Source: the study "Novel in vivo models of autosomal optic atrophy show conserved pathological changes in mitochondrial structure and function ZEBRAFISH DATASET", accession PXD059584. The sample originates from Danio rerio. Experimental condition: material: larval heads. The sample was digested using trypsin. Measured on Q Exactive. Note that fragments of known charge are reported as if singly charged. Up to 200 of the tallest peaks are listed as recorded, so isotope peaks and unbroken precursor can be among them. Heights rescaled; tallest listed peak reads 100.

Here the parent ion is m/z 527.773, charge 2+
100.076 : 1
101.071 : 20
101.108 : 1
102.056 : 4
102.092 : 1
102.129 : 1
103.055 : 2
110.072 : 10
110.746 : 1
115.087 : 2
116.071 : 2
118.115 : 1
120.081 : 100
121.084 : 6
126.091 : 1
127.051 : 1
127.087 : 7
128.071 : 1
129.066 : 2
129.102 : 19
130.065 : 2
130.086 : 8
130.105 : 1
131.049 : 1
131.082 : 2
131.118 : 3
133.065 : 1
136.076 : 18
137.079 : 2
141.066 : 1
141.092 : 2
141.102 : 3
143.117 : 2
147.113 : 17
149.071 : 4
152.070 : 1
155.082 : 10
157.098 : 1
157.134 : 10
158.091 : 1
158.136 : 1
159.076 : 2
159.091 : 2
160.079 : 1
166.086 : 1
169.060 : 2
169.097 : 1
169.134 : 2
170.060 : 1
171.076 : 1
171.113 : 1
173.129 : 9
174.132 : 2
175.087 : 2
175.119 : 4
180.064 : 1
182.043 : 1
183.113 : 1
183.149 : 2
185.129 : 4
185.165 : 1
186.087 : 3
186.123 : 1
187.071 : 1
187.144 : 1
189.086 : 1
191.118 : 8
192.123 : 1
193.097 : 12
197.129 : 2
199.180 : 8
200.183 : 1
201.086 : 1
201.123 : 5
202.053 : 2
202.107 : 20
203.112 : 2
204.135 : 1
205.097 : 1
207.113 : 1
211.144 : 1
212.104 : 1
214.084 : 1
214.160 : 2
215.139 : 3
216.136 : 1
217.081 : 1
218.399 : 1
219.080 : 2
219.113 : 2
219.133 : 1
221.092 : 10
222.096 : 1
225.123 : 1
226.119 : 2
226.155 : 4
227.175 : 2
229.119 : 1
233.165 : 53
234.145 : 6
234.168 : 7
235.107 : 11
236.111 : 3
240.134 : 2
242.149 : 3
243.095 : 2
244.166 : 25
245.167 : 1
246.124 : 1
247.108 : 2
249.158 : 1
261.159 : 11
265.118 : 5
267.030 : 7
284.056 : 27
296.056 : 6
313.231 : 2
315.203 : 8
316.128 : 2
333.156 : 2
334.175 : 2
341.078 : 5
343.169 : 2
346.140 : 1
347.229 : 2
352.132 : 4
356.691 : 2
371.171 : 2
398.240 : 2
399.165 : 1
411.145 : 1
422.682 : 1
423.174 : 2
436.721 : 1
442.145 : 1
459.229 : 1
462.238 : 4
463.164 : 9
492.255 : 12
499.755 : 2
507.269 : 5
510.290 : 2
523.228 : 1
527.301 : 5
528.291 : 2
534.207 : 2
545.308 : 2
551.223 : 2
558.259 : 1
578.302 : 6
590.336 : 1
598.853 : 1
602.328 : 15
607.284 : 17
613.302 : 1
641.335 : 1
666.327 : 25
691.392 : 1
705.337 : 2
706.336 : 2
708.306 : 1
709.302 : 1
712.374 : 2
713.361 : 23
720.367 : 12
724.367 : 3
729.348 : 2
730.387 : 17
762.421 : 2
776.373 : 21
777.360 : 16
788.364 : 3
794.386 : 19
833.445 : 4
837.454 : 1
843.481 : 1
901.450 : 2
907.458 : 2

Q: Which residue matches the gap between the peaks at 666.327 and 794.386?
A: The step is 128.059; glutamine (Q) has residue mass 128.059 and matches it.

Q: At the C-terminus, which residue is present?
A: The residue is lysine (K).

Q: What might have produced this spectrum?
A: FLQGFM(+15.99)APK, probability 99%

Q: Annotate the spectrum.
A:
101.071 → Imm-Q
101.108 → Imm-K
120.081 → Imm-F
121.084 → Imm-F isotope
129.102 → y1-H2O
130.086 → y1-NH3
130.105 → y1-H2O isotope
147.113 → y1
226.155 → y2-H2O
233.165 → a2
234.168 → a2 isotope
244.166 → y2
245.167 → y2 isotope
261.159 → b2
315.203 → y3
333.156 → internal QGF
352.132 → internal GFM(+15.99)
398.240 → y4-CH4SO
462.238 → y4
545.308 → y5-CH4SO
602.328 → y6-CH4SO
666.327 → y6
730.387 → y7-CH4SO
777.360 → y7-NH3
794.386 → y7

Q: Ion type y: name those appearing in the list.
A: y1, y2, y3, y4, y6 and y7.